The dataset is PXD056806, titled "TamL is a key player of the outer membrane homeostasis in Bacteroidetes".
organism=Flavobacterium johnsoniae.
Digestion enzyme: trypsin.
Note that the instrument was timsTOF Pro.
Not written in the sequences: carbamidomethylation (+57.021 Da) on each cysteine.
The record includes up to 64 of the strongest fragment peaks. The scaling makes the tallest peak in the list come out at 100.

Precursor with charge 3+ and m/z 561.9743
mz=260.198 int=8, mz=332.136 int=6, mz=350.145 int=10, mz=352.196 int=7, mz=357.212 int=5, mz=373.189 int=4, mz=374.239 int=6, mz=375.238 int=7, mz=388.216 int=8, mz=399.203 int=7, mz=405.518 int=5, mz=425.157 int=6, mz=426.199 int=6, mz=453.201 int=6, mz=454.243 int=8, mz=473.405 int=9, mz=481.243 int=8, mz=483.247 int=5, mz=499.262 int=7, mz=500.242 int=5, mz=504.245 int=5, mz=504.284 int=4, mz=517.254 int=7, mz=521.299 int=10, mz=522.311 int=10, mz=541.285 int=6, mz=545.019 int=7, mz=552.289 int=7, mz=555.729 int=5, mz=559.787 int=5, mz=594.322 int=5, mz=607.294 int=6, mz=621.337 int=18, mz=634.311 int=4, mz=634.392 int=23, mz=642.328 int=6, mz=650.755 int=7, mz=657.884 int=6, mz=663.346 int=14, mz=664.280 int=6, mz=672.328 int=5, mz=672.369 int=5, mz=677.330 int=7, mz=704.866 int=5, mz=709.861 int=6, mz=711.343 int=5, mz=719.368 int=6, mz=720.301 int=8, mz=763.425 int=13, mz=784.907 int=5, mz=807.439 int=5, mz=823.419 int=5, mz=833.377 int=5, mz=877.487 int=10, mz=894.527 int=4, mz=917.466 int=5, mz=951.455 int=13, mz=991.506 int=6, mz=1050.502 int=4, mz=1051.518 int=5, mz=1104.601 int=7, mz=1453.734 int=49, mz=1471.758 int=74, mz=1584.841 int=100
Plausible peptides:
1. VIETHLNNELFNLK (confidence 0.99)
Modified residues: none | Share of listed intensity explained: 59% | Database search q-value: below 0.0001 | Source protein: RteC protein (SAMN05444388_12515, A0A1M5W8J9) | Species: Flavobacterium johnsoniae | Order not fixed by the main ion series: E3-T4, L13-K14
Assignments:
mz=260.198 int=8 y2, mz=332.136 int=6 ?, mz=350.145 int=10 ?, mz=352.196 int=7 internal THL, mz=357.212 int=5 y3-NH3, mz=373.189 int=4 ?, mz=374.239 int=6 y3, mz=375.238 int=7 ?, mz=388.216 int=8 ?, mz=399.203 int=7 ?, mz=405.518 int=5 ?, mz=425.157 int=6 ?, mz=426.199 int=6 ?, mz=453.201 int=6 ?, mz=454.243 int=8 ?, mz=473.405 int=9 ?, mz=481.243 int=8 internal IETH, mz=483.247 int=5 ?, mz=499.262 int=7 ?, mz=500.242 int=5 ?, mz=504.245 int=5 internal NELF, mz=504.284 int=4 y4-NH3, mz=517.254 int=7 b9-NH3++, mz=521.299 int=10 y4, mz=522.311 int=10 ?, mz=541.285 int=6 ?, mz=545.019 int=7 ?, mz=552.289 int=7 ?, mz=555.729 int=5 ?, mz=559.787 int=5 ?, mz=594.322 int=5 ?, mz=607.294 int=6 ?, mz=621.337 int=18 y10++, mz=634.311 int=4 ?, mz=634.392 int=23 y5, mz=642.328 int=6 ?, mz=650.755 int=7 ?, mz=657.884 int=6 ?, mz=663.346 int=14 y11-NH3++, mz=664.280 int=6 ?, mz=672.328 int=5 ?, mz=672.369 int=5 ?, mz=677.330 int=7 ?, mz=704.866 int=5 ?, mz=709.861 int=6 ?, mz=711.343 int=5 ?, mz=719.368 int=6 ?, mz=720.301 int=8 ?, mz=763.425 int=13 y6, mz=784.907 int=5 ?, mz=807.439 int=5 b7, mz=823.419 int=5 ?, mz=833.377 int=5 ?, mz=877.487 int=10 y7, mz=894.527 int=4 ?, mz=917.466 int=5 ?, mz=951.455 int=13 ?, mz=991.506 int=6 y8, mz=1050.502 int=4 b9, mz=1051.518 int=5 ?, mz=1104.601 int=7 y9, mz=1453.734 int=49 y12-H2O, mz=1471.758 int=74 y12, mz=1584.841 int=100 y13